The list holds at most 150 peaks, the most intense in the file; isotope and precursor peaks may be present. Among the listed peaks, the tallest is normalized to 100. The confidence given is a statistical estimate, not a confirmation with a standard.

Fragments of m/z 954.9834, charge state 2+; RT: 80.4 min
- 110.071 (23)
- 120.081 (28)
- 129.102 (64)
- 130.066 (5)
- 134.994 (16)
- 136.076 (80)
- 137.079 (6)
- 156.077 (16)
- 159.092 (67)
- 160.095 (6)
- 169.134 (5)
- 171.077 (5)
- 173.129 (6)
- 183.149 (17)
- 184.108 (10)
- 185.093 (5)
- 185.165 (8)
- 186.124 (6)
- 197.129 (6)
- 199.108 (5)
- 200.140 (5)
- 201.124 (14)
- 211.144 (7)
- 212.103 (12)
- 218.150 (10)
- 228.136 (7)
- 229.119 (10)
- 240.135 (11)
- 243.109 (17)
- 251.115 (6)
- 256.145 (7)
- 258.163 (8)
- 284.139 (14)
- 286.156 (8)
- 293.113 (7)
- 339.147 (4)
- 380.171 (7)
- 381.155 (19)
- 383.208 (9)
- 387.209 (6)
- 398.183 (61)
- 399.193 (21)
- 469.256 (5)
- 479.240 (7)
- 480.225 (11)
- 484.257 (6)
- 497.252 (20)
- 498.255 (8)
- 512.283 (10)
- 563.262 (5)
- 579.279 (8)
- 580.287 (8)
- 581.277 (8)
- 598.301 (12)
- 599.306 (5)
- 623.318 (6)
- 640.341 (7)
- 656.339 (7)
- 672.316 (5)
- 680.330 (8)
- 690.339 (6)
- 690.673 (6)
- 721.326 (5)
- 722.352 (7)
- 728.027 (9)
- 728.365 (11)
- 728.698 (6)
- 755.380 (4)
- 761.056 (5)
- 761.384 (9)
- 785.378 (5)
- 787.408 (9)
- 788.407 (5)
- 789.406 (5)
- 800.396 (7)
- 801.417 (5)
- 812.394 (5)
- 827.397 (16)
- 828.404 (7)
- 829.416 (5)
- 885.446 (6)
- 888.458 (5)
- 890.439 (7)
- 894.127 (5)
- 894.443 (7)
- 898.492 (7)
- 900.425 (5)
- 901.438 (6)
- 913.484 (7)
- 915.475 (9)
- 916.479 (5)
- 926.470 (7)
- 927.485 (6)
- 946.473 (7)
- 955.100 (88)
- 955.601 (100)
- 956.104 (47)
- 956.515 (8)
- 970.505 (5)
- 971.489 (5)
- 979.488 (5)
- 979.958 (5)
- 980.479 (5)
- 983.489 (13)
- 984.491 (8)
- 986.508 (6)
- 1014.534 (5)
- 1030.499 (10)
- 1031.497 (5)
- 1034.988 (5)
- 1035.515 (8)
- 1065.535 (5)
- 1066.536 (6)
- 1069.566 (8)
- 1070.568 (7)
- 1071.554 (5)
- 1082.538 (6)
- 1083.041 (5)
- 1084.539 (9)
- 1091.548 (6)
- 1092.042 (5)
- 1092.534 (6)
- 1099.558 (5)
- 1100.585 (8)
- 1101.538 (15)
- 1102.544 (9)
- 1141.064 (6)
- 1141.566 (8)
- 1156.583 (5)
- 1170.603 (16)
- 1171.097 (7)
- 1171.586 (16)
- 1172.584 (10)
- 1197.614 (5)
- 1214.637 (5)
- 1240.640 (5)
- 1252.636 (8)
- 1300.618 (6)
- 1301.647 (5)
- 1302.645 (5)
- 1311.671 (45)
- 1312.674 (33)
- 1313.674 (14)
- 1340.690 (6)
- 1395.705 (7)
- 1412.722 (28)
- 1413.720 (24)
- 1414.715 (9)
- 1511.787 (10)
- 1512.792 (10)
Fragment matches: 156.077 y1; 243.109 y2; 512.283 y5; 640.341 y6; 787.408 y7; 915.475 y8; 1030.499 y9; 1101.538 y10; 1311.671 y12; 656.339 y12²⁺; 1412.722 y13; 1511.787 y14; 212.103 b2; 398.183 b3; 497.252 b4; 598.301 b5; 623.318 y6-NH3; 380.171 b3-H2O; 381.155 b3-NH3; 479.240 b4-H2O; 480.225 b4-NH3; 580.287 b5-H2O; 581.277 b5-NH3; 184.108 a2; 469.256 a4; 946.473 precursor-NH3²⁺; 173.129 VT-CO internal; 183.149 PI-CO internal; 199.108 TP internal; 201.124 VT internal; 211.144 PI internal; 256.145 PW-CO internal; 284.139 PW internal; 286.156 WV internal; 383.208 PWV internal; 484.257 PWVT internal; 110.071 imm. H; 120.081 imm. F; 159.092 imm. W; 160.095 imm. W iso1; 498.255 b4 iso1; 599.306 b5 iso1; 788.407 y7 iso1; 789.406 y7 iso2; 916.479 y8 iso1; 1031.497 y9 iso1; 1102.544 y10 iso1; 1312.674 y12 iso1; 1313.674 y12 iso2; 1413.720 y13 iso1; 1414.715 y13 iso2; 1512.792 y14 iso1
Sequence: NPWVTPIADQFQLGVSH
Estimated probability: 99%
Molecular formula: C88H129N23O25
Calculated monoisotopic mass: 1907.9530 Da
Explained intensity: 41%
Backbone bonds with an ion: 12 of 16
From protein: Ras suppressor protein 1 (RSU1, Q15404)
Residues: 216-232
Species: Homo sapiens
Measured neutral mass: 1907.952 Da

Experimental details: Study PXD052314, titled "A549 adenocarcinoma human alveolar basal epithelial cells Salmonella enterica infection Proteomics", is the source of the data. The study covers Escherichia coli and Homo sapiens. These are peptides measured without any protease digest. Acquisition: HCD on Orbitrap Exploris 480.